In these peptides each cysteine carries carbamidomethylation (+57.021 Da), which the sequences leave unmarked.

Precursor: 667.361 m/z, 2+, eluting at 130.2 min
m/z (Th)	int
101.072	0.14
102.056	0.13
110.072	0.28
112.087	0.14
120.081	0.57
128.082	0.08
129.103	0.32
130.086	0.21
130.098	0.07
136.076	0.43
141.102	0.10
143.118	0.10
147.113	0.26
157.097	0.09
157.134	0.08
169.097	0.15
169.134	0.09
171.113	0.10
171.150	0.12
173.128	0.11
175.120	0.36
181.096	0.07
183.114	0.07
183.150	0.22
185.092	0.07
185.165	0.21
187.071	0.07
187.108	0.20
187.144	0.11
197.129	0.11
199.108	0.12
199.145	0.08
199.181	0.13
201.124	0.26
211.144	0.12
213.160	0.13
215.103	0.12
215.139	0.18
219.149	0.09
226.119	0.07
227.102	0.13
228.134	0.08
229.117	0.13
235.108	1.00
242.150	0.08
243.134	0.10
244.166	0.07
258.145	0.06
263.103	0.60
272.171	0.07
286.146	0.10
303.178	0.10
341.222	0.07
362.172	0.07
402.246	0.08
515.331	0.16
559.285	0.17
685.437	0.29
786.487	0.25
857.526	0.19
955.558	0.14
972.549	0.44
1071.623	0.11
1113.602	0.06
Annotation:
235.108  a2
263.103  b2
120.081  imm(F)
972.549  y9
175.120  y1
685.437  y6
786.487  y7
857.526  y8
515.331  y4
112.087  imm(R-NH3)
101.072  imm(Q)
1071.623  y10
303.178  y2
402.246  y3
341.222  int. LVQ
362.172  b3
Possible peptides:
  DFVDATGILVQR: 99%
Formula: C59H96N16O19
Cleavages seen: 9 of 11
Organism: Caenorhabditis elegans
Precursor neutral mass: 1332.707 Da

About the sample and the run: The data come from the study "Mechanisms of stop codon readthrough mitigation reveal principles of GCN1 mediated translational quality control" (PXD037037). The study's record names Caenorhabditis elegans and Homo sapiens. The digest was prepared with trypsin. Acquired on Q Exactive HF with HCD.